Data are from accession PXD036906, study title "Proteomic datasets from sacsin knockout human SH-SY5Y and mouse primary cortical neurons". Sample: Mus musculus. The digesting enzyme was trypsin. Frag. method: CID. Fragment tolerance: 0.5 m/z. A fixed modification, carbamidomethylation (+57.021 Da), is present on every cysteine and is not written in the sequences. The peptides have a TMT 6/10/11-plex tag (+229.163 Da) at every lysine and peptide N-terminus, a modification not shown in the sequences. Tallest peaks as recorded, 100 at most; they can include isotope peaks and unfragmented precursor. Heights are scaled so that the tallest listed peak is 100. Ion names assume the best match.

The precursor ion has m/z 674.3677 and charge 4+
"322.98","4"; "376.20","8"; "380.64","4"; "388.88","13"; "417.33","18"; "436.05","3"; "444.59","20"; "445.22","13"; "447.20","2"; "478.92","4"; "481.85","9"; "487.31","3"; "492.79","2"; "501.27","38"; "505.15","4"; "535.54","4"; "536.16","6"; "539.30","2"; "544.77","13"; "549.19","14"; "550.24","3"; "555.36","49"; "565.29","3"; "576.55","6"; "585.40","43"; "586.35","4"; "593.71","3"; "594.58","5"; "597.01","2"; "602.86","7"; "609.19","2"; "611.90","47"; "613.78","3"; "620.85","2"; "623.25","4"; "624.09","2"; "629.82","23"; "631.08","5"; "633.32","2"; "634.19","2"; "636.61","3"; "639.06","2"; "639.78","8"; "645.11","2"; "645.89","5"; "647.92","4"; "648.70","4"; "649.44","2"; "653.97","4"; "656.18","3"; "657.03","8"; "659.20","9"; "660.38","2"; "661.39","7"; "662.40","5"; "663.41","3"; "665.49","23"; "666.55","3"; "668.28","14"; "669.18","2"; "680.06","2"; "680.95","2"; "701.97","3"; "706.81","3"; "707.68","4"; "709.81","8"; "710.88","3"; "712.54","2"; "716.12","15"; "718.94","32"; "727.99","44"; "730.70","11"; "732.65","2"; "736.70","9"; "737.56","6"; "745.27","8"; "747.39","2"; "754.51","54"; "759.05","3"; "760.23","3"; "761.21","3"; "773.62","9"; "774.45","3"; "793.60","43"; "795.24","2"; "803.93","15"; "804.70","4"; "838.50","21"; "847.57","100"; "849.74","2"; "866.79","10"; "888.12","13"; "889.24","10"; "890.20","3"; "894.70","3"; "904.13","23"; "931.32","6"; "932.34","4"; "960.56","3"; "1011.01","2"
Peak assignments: 376.20 (y1), 661.39 (y3), 388.88 (y4 2+), 481.85 (y6 2+), 555.36 (y7 2+), 611.90 (y8 2+), 668.28 (y9 2+), 718.94 (y10 2+), 803.93 (y12 2+), 847.57 (y13 2+), 904.13 (y14 2+), 716.12 (y17 3+), 549.19 (b3), 501.27 (b7 2+), 629.82 (b10 2+), 736.70 (b12 2+), 793.60 (b13 2+), 866.79 (b14 2+), 838.50 (y13-H2O 2+), 727.99 (b12-H2O 2+), 754.51 (y11 2+ or y18 3+), 550.24 (b3 M+1)
Candidates, best first:
  GFDPNQISVATLLFEGDREK, probability 99%
Modified residues: only the fixed ones; Chemical formula: C115[13C]8H194N28[15N]2O37; Calculated monoisotopic mass: 2693.4430 Da; Matched intensity: 59%; Protein match: Alkyldihydroxyacetonephosphate synthase, peroxisomal (Agps, Q8C0I1); Position in protein: 444-463; Measured neutral mass: 2693.442 Da; Stretches of unproven order: G1-D3, P4-Q6, V9-A10, E15-G16, R18-E19